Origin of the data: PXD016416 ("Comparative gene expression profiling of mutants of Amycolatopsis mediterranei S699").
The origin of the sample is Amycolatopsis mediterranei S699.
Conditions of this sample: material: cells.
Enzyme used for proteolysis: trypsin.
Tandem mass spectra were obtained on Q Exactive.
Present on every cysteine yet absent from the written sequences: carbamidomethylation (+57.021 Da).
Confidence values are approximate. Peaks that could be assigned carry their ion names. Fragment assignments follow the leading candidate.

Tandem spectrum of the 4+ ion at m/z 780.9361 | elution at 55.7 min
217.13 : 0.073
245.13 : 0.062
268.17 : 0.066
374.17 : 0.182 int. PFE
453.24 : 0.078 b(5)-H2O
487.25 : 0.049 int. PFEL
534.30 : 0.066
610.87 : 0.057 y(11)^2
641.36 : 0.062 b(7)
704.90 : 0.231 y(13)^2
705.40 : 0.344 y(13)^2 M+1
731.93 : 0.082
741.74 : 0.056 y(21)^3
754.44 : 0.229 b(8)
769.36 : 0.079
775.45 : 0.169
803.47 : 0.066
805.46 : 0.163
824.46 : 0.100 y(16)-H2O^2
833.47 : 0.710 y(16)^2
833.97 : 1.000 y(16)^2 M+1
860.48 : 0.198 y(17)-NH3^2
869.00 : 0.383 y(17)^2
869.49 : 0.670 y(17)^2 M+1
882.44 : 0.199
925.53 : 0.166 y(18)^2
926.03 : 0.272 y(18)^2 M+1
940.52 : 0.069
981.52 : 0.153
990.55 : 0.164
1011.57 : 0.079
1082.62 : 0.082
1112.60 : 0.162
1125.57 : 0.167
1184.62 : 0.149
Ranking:
* VGQSVVAIGSPFELAGTVTSGIVSSLHRPVR [high]
Formula: C138H230N40O42; Calculated mass: 3119.7091 Da; Intensity explained: 70%; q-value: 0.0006; From protein: Serine protease PepD (RAM_42775, A0A9R0P622); Location: 265-295; Precursor neutral mass: 3119.715 Da; Order taken from the database: V1-A7, G9-S10, P11-E13, G16-V18, T19-S20, G21-R31
Further peaks fit a co-eluting peptide: DWRPDVIVSGVTSYSGPLLAAHLGVPYVR/4 at m/z 781.92, with y(4) 534.30, b(6) 769.36, y(7) 803.47, b(7) 882.44, y(9) 1011.57, b(10) 1125.57